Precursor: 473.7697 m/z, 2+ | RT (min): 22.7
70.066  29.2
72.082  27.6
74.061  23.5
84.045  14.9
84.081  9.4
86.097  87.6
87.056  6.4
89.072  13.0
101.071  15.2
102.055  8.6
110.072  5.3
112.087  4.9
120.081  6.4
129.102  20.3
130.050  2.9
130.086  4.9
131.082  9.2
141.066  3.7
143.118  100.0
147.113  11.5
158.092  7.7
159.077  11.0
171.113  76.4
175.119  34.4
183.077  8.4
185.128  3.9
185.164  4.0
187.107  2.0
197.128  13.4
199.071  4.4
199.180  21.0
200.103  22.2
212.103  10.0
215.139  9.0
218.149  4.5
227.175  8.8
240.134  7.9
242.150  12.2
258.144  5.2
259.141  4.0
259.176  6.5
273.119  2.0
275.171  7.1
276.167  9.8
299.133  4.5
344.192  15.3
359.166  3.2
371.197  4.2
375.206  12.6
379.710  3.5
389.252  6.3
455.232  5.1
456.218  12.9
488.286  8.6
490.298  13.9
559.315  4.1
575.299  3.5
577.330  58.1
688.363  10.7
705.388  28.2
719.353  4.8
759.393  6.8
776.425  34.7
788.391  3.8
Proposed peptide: GLAQSTLTR (very high)
Modifications: none; Formula: C39H71N13O14; Calculated monoisotopic mass: 945.5243 Da; Error: +0.5 ppm; Protein match: Uncharacterized protein (MXAN_1365, Q1DCK1); Protein positions: 1187-1195; Species: Myxococcus xanthus; Observed mass: 945.525 Da
Fragment ions: y1 +R (175.119), y2 +T (276.167), y3 +L (389.252), y4 +T (490.298), y5 +S (577.330), y6 +Q (705.388), y7 +A (776.425), b2 +GL (171.113), b3 +A (242.150), y1-17 (158.092), y2-17 (259.141), y5-18 (559.315), y6-17 (688.363), y6-18^2 (344.192), y7-17 (759.393), y7-18^2 (379.710), a2 (143.118), internal LA (185.128), internal TL-18 (197.128), internal AQ (200.103), internal TL (215.139), T immonium (74.061), Q-17 immonium (84.045), L/I immonium (86.097), Q immonium (101.071), R-17 immonium (112.087)

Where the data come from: The sample was sourced from Myxococcus xanthus DK 1622. Conditions of this sample: strain: DK1622 derivative. Protein cleavage by trypsin. Tandem mass spectra were obtained on Q Exactive.